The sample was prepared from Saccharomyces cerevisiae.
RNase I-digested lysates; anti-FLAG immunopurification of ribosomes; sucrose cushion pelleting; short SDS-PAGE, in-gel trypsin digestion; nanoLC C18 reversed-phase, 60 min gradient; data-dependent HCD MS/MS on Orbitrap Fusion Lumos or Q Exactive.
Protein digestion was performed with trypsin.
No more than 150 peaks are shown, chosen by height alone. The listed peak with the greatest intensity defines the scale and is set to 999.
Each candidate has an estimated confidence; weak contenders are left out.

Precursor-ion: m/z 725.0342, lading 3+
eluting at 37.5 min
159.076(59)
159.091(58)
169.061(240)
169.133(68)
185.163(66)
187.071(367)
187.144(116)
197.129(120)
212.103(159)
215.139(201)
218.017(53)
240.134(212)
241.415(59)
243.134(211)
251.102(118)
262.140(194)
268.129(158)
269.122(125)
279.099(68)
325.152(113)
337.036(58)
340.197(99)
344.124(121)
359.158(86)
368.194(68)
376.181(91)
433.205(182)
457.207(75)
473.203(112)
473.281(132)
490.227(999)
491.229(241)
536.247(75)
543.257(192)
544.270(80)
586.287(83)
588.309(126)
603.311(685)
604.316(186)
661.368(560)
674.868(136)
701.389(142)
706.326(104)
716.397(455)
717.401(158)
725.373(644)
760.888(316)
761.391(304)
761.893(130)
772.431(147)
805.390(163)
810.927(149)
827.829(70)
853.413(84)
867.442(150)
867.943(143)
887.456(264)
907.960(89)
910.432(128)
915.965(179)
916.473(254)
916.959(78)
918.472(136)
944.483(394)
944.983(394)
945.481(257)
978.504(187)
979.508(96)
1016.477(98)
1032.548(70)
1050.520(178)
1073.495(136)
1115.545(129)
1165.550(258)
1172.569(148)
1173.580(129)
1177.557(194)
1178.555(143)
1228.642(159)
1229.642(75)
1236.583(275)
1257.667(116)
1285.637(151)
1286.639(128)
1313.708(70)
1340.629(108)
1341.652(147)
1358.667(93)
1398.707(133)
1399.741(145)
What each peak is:
262.140  y2+ +DK
376.181  y3+ +N
433.205  y4+ +G
490.227  y5+ +G
603.311  y6+ +I
716.397  y7+ +I
674.868  y12++
760.888  y14++ +GD
867.442  y16++ +NV
915.965  y17++ +P
944.483  y18++ +G
187.071  b2+ +EG
359.158  y3-NH3+
473.203  y5-NH3+
586.287  y6-NH3+
588.309  y11-NH3++
169.061  b2-H2O+
268.129  b3-H2O+
325.152  b4-H2O+
536.247  b6-H2O+
1177.557  b12-H2O+
1340.629  b13-H2O+
159.076  a2+
212.103  internal PN
251.102  internal DY-CO
269.122  internal GPN
279.099  internal DY
368.194  internal VGPN
491.229  y5+ isotope
604.316  y6+ isotope
717.401  y7+ isotope
761.391  y14++ isotope
761.893  y14++ 2nd isotope
867.943  y16++ isotope
916.473  y17++ isotope
944.983  y18++ isotope
945.481  y18++ 2nd isotope
1178.555  b12-H2O+ isotope
Best match: EGVGPNVGDRVDYVIIGGNDK
Certainty: near certain
Elemental formula: C93H149N27O33 | Calculated monoisotopic mass: 2172.0811 Da | Intensity explained: 52% | Cleavages seen: 12 of 20 | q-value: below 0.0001 | Order not fixed by the main ion series: E1-G2, N6-V7, G8-D9, R10-V14, D20-K21